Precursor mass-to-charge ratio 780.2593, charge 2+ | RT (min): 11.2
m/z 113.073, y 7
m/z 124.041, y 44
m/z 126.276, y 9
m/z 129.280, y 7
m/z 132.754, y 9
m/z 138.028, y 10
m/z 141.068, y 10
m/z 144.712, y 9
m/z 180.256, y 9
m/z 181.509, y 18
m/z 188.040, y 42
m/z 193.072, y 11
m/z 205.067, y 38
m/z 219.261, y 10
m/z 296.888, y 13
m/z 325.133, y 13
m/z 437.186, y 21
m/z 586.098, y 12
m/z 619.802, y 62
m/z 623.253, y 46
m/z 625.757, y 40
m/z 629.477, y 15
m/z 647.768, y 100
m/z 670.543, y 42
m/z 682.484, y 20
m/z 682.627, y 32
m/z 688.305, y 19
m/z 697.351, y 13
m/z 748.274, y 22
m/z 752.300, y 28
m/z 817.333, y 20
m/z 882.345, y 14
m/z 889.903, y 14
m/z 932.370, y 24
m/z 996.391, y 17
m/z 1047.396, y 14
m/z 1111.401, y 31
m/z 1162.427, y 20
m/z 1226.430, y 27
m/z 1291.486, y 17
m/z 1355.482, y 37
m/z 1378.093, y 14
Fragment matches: 141.068: b2-CH4SO, 205.067: b2, 437.186: y3, 623.253: y5, 748.274: p-CH4SO 2+, 752.300: y6, 932.370: y8-CH4SO, 1047.396: y9-CH4SO, 1111.401: y9, 1162.427: y10-CH4SO, 1226.430: y10, 1355.482: y11
Best match: GM(ox)EDDDEEGEM(ox)RD
P(correct): 99%
Modified residues: oxidation on M2 and oxidation on M11
Molecular formula: C56H86N16O32S2
Precursor error: +0.3 ppm
Cleavages seen: 6 of 12
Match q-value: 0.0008

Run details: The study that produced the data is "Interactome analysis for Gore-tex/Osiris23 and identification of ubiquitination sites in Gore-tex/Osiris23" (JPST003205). Origin (species): Drosophila melanogaster. Sample details: strain: Schneider 2 (S2) cells; material: cultured cells; medium: Sf-900II serum-free medium. Protein digestion was performed with trypsin.